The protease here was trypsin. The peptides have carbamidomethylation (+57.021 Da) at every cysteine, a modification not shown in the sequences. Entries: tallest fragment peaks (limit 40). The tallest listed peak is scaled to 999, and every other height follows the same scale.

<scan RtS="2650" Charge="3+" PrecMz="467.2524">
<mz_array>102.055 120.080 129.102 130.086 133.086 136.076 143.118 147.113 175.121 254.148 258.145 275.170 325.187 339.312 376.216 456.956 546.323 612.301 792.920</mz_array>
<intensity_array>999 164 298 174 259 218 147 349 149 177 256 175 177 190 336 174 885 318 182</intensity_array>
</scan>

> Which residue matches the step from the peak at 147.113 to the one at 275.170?
That is a gap of 128.057, so it matches glutamine (Q) (residue mass 128.059).

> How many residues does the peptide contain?
The peptide has 13 residues.

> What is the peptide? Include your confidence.
  NPLSEALEGLTQK: almost certain, 99%

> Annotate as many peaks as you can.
{"immonium E": 102.055, "y1-H2O": 129.102, "y1-NH3": 130.086, "y1": 147.113, "y2-NH3": 258.145, "y2": 275.170, "b3": 325.187, "y3": 376.216, "y5": 546.323, "b6": 612.301}

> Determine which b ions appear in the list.
b3 and b6.

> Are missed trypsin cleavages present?
Count: 0.

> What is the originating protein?
L-glutamate gamma-semialdehyde dehydrogenase (F7218_02085, A0A7K1NZN3, Helicobacter pylori), residues 977 to 989 (shared; other genes: 20).

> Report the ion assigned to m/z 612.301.
You are looking at b6 at m/z 612.301, which corresponds to the first 6 residues (NPLSEA), charge 1+.